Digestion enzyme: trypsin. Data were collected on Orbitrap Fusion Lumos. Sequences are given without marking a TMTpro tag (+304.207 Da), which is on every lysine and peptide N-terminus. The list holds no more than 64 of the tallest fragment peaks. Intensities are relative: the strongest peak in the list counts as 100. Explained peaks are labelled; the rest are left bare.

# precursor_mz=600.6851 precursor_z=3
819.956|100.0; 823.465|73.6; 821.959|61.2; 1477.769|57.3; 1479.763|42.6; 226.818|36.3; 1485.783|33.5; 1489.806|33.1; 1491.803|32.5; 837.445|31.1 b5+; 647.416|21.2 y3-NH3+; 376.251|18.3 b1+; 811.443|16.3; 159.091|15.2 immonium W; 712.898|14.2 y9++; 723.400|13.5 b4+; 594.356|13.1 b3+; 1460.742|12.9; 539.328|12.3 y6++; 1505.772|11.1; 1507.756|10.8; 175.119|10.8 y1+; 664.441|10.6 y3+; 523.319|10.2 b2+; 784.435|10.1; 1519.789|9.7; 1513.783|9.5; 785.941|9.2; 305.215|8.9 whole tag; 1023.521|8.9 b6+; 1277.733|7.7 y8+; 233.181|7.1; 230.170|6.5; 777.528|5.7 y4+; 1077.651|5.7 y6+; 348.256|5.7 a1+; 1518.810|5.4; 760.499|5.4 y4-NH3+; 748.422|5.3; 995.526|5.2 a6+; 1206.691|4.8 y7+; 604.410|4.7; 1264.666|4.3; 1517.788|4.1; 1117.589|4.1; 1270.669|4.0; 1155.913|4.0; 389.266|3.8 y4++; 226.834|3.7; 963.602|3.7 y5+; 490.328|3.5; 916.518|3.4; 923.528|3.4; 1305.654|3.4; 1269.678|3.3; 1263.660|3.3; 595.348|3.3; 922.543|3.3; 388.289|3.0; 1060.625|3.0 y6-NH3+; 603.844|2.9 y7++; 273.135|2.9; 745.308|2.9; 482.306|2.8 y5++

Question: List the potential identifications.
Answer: AFAENWLGKR (99%)